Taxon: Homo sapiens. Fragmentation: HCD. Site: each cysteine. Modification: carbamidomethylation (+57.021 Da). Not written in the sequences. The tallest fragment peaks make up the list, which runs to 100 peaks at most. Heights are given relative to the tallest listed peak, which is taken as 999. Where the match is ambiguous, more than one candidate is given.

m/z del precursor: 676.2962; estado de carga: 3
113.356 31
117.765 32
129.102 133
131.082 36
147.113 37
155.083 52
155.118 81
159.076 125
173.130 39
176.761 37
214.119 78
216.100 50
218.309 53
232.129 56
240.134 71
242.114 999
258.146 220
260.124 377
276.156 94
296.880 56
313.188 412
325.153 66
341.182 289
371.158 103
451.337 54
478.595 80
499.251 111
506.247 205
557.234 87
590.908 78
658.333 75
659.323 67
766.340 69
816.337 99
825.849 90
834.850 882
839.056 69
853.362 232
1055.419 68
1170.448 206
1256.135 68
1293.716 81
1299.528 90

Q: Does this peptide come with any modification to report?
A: No modifications to list.

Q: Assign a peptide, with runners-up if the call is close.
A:
#1 TGTVPGSEKDSDSMETEEK, probability 99%

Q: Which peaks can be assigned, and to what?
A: 242.114 b3-H2O+; 834.850 y15++; 260.124 b3+; 341.182 b4-H2O+; 853.362 y7+; 258.146 y2-H2O+; 1170.448 y10+; 506.247 y4+; 129.102 y1-H2O+; 159.076 b2+; 499.251 internal PGSEK; 371.158 internal PGSE; 276.156 y2+; 825.849 y15-H2O++; 1055.419 y9+; 232.129 a3+; 155.083 internal PG; 147.113 y1+; 131.082 a2+